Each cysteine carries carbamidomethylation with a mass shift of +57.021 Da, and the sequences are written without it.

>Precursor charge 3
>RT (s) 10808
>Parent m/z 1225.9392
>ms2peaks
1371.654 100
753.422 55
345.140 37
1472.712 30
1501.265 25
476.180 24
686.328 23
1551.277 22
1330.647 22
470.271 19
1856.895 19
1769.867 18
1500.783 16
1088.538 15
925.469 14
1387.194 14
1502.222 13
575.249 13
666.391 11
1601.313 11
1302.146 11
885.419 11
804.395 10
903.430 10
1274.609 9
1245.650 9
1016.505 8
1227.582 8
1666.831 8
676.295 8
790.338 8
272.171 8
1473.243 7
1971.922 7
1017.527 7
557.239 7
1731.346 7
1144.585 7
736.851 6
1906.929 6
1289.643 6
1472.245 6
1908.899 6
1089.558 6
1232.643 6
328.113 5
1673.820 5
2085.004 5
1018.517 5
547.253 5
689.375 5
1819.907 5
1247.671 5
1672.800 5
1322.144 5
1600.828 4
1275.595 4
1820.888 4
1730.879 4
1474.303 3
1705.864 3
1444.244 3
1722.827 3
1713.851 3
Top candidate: SQEMVTGGILGPGNHLLDSPSLTPGEYGDSPVPTPR
Estimated confidence: near certain
Chemical formula: C159H251N43O55S
Bonds covered: 23 of 35
Protein match: Chromodomain-helicase-DNA-binding protein 8 (CHD8, Q9HCK8)
Peak identities:
- y13, 1371.654
- y7, 753.422
- b3, 345.140
- y14, 1472.712
- b4, 476.180
- y13^2, 686.328
- y31^2, 1551.277
- y26^2, 1330.647
- y4, 470.271
- y18, 1856.895
- y17, 1769.867
- y10, 1088.538
- y9, 925.469
- y27^2, 1387.194
- b5, 575.249
- y6, 666.391
- y25^2, 1302.146
- b9-H2O, 885.419
- b9, 903.430
- y12, 1274.609
- b10, 1016.505
- b6, 676.295
- b8, 790.338
- y2, 272.171
- y19, 1971.922
- b5-H2O, 557.239
- y14^2, 736.851
- b19, 1906.929
- y29^2, 1472.245
- b3-NH3, 328.113
- y20, 2085.004
- a5, 547.253
- b18, 1819.907
- y16, 1672.800
- y26-NH3^2, 1322.144
- y32^2, 1600.828

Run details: This sample is of Homo sapiens origin. Sample details: strain: LoVo. Cleavage enzyme: trypsin. The fragments were produced by HCD.